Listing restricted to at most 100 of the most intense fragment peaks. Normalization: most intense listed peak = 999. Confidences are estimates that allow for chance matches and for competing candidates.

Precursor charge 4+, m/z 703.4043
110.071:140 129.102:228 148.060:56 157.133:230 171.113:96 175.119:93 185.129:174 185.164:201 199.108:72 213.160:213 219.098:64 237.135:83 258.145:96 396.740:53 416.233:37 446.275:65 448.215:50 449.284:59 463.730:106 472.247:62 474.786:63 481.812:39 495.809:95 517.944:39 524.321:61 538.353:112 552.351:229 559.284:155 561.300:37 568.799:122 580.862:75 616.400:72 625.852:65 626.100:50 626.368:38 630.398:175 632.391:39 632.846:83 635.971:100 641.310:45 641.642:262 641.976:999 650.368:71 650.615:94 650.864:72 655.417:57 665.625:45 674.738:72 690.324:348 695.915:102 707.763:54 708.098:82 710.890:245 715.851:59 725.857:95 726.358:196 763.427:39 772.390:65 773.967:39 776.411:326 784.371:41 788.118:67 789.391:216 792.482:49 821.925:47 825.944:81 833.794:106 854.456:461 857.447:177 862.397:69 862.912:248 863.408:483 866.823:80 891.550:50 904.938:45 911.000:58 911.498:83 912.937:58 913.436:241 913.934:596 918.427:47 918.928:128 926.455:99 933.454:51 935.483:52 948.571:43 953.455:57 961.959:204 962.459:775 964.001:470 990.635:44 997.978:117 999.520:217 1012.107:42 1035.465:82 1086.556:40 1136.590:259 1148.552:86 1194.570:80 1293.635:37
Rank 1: VIVHGKKDLIGVMGVKPIHVMSPAER 0.99
Modifications: none; Elemental formula: C126H216N36O32S2; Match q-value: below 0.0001
Explained peaks:
| m/z | ion |
|---|---|
| 110.071 | immonium H |
| 175.119 | y_1 |
| 185.164 | a_2 |
| 213.160 | b_2 |
| 416.233 | int(MGVK) |
| 449.284 | b_4 |
| 463.730 | y_8^2 |
| 472.247 | y_4 |
| 495.809 | b_9^2 |
| 517.944 | y_14^3 |
| 552.351 | b_10^2 |
| 559.284 | y_5 |
| 568.799 | y_10^2 |
| 580.862 | b_11^2 |
| 616.400 | b_6-H2O |
| 630.398 | b_12^2 |
| 632.846 | y_11^2 |
| 650.368 | y_24^4 |
| 650.615 | y_24^4 13C |
| 650.864 | y_24^4 13C2 |
| 674.738 | b_19^3 |
| 690.324 | y_6 |
| 695.915 | b_13^2 |
| 707.763 | b_20^3 |
| 708.098 | b_20^3 13C |
| 710.890 | y_13^2 |
| 773.967 | b_15^2 |
| 776.411 | y_14^2 |
| 789.391 | y_7 |
| 825.944 | y_15^2 |
| 833.794 | y_23^3 |
| 854.456 | y_16^2 |
| 866.823 | y_24^3 |
| 911.000 | y_17^2 |
| 911.498 | y_17^2 13C |
| 926.455 | y_8 |
| 1136.590 | y_10 |

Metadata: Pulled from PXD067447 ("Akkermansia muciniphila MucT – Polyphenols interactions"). Taxon: Akkermansia muciniphila ATCC BAA-835. Recorded for this sample: strain: MucT (ATCC BAA-835); material: cells; medium: basal medium; treatment: vehicle control; time: 21 h. enzyme=trypsin. MS/MS on Orbitrap Exploris 480, fragmentation by HCD.